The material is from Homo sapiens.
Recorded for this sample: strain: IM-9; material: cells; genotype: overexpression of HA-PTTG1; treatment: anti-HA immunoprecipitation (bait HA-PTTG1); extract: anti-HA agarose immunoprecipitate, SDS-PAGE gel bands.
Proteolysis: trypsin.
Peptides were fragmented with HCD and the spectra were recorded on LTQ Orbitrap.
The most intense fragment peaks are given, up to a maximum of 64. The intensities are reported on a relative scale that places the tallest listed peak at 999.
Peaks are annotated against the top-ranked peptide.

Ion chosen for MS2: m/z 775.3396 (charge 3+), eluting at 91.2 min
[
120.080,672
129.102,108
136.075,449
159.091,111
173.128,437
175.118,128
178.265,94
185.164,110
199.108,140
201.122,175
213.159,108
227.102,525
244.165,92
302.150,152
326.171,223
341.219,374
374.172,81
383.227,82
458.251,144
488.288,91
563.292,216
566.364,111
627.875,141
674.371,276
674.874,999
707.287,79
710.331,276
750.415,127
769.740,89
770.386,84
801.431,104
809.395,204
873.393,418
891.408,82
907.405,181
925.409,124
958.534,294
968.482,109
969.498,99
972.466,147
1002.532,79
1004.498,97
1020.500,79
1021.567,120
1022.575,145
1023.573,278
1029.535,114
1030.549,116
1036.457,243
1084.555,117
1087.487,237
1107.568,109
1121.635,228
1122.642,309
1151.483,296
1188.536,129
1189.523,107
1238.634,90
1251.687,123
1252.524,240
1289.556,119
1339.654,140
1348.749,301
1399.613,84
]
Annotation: 120.080 -> imm. F, 136.075 -> imm. Y, 173.128 -> a2, 873.393 -> y6, 1151.483 -> y8, 710.331 -> y5, 1036.457 -> y7, 1252.524 -> y9, 1087.487 -> y8-CH4SO, 563.292 -> y4, 809.395 -> y6-CH4SO, 907.405 -> b9-H2O, 201.122 -> b2, 458.251 -> y3-H2O, 1188.536 -> y9-CH4SO, 175.118 -> y1, 925.409 -> b9, 159.091 -> imm. W, 1399.613 -> y10
Match: LSC(+57.02)ATSGFTFTDYYM(+15.99)SW(+15.99)VR
Reliability: leaning
Other candidates: -